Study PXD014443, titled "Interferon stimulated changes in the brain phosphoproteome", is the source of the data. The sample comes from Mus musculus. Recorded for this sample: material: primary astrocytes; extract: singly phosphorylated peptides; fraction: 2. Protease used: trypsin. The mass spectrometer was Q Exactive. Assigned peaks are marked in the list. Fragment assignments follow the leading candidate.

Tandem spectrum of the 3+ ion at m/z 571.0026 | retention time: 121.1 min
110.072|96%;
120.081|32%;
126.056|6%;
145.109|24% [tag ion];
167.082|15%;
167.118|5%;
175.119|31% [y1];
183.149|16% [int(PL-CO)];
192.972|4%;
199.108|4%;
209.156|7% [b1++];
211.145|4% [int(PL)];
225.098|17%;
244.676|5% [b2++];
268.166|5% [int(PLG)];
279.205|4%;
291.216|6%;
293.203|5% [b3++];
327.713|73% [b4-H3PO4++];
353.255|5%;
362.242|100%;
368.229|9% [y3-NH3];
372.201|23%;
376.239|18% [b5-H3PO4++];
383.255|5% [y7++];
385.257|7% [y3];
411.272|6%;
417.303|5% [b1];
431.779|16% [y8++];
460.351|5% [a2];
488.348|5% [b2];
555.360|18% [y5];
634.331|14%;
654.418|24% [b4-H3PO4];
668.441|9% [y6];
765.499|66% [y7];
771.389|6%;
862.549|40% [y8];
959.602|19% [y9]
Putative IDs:
- (+144.10)-K(+144.10)APS(+79.97)PPPLGLPLR (confidence 0.99)
Modifications: an iTRAQ 4-plex tag on the N-terminus, an iTRAQ 4-plex tag on K1 and phosphorylation on S4
Calculated mass: 1709.9837 Da
Mass error: +1.3 ppm
Share of listed intensity explained: 55%
Cleavages seen: 10 of 12